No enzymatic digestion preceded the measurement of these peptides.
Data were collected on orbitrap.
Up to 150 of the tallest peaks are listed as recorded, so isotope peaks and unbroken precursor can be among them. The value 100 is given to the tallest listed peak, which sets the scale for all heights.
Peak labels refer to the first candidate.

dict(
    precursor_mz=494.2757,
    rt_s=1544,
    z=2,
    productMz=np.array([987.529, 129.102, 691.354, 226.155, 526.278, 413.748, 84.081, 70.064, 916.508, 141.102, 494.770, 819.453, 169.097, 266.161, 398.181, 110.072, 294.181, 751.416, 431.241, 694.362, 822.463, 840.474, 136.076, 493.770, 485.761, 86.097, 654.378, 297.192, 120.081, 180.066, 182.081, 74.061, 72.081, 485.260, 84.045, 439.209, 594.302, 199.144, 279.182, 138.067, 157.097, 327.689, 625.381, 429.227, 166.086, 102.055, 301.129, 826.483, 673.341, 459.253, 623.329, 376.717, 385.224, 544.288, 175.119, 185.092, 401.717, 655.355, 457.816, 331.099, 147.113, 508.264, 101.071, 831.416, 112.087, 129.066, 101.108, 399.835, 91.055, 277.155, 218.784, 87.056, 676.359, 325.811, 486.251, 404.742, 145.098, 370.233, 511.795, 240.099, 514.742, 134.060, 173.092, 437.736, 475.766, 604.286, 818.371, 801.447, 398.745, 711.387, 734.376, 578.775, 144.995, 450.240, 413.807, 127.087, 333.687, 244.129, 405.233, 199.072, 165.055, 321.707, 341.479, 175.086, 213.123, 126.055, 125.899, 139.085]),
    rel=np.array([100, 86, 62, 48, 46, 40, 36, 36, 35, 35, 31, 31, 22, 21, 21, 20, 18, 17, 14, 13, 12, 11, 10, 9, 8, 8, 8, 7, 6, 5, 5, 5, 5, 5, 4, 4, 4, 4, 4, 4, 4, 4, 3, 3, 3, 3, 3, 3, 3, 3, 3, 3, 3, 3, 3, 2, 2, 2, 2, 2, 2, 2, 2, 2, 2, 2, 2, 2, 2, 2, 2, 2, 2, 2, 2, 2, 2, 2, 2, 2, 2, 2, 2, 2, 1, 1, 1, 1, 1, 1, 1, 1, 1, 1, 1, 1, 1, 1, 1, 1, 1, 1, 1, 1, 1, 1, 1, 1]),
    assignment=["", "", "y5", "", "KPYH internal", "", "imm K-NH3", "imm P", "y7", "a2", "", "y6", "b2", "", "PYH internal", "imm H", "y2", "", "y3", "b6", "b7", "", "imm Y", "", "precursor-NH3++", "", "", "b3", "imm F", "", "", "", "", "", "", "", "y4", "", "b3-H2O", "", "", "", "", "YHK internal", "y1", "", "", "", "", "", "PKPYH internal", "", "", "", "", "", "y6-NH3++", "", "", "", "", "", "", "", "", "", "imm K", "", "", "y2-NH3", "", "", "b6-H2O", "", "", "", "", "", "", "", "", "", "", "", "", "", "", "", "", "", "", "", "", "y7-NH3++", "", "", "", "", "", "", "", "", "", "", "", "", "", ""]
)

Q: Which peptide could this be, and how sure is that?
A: APKPYHKF 0.99

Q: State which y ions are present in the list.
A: y1, y2, y3, y4, y5, y6 and y7.